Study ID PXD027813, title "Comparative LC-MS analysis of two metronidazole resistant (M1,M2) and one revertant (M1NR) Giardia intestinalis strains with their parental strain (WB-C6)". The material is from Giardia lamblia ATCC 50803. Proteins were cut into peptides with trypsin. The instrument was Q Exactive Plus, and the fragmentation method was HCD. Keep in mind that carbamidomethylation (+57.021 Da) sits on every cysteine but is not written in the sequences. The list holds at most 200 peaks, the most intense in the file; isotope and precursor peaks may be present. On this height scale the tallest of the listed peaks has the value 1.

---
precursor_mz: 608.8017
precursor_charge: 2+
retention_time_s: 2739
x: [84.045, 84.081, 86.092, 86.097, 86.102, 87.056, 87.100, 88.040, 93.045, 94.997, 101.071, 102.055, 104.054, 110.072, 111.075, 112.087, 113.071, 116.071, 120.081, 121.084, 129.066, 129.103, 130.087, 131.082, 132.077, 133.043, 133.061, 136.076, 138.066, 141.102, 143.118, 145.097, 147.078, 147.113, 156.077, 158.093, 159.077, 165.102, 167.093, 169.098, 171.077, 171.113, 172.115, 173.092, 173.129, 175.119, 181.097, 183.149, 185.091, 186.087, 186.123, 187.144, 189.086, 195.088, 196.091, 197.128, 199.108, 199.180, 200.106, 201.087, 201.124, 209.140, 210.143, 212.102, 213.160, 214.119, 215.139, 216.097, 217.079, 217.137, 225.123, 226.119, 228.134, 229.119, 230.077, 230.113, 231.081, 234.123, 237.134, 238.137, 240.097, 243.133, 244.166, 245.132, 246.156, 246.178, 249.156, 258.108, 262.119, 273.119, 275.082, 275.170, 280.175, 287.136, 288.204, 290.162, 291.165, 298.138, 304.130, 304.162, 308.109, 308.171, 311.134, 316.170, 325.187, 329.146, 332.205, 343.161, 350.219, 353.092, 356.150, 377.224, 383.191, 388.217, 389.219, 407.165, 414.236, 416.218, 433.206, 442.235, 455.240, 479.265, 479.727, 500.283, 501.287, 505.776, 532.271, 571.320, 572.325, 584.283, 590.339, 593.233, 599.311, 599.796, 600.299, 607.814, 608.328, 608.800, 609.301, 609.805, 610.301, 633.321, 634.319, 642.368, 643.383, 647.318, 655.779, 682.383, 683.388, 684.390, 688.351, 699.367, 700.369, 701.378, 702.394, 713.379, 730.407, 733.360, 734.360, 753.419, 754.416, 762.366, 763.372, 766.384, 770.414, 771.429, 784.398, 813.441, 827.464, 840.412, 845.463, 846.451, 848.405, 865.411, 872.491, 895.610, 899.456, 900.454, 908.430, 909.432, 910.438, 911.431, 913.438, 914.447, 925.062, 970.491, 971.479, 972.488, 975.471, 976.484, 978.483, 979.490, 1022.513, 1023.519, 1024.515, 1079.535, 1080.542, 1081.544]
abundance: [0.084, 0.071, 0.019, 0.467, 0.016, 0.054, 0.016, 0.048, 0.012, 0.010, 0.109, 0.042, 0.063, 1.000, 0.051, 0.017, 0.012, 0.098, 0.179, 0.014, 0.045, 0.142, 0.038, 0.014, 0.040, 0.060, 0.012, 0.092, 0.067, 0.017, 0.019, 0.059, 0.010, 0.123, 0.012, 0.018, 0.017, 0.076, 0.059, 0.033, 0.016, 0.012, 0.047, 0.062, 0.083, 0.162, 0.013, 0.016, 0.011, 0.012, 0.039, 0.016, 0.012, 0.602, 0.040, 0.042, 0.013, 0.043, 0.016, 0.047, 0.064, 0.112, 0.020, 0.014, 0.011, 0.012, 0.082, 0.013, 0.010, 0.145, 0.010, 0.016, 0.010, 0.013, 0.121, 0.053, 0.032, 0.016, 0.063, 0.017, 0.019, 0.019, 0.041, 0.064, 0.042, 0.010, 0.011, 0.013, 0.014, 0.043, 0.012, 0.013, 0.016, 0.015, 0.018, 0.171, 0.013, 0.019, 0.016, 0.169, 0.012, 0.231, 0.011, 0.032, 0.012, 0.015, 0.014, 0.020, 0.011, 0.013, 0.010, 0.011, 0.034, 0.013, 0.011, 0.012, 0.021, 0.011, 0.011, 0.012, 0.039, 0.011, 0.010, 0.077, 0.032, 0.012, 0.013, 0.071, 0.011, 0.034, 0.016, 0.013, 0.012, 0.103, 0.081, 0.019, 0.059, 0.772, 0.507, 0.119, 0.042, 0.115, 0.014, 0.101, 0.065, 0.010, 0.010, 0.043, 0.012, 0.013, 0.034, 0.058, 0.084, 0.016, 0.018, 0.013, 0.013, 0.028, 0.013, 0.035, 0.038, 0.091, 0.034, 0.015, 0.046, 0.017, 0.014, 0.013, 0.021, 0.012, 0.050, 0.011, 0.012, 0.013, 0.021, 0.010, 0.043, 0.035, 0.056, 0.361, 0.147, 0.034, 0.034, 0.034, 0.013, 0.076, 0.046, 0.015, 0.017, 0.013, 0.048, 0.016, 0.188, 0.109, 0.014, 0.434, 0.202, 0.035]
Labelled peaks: 175.12 y1; 304.16 y2; 433.21 y3; 532.27 y4; 633.32 y5; 762.37 y6; 909.43 y7; 1022.51 y8; 1079.54 y9; 195.09 b2; 308.17 b3; 455.24 b4; 584.28 b5; 784.40 b7; 913.44 b8; 158.09 y1-NH3; 287.14 y2-NH3; 290.16 b3-H2O; 766.38 b7-H2O; 167.09 a2; 280.18 a3; 599.80 precursor-H2O^2; 608.80 precursor^2; 143.12 internal GI-CO; 171.11 internal GI; 173.13 internal TV-CO; 201.12 internal TV; 229.12 internal VE; 84.05 immonium E-H2O; 86.10 immonium L/I; 102.06 immonium E; 110.07 immonium H; 112.09 immonium R-NH3; 120.08 immonium F; 87.10 immonium L/I+i; 111.08 immonium H+i; 121.08 immonium F+i; 196.09 b2+i; 291.17 b3-H2O+i; 600.30 precursor-H2O^2+i; 609.30 precursor^2+i; 609.81 precursor^2+2i; 610.30 precursor^2+3i; 634.32 y5+i; 763.37 y6+i; 910.44 y7+i; 914.45 b8+i; 1023.52 y8+i; 1024.52 y8+2i; 1080.54 y9+i; 1081.54 y9+2i
Peptide: HGIFETVEER
Match confidence: firm
Mods: none
Elemental formula: C53H81N15O18
Precursor mass error: +0.4 ppm
Cleavages seen: 9 of 9
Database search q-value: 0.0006
Protein: Ribosomal protein L3 (GL50803_0016525, A8BRZ3)
Protein positions: 364-373
Species: Giardia intestinalis
Precursor neutral mass: 1215.589 Da
Cleavage: one end was not made by the enzyme
Residues the ladder does not order: none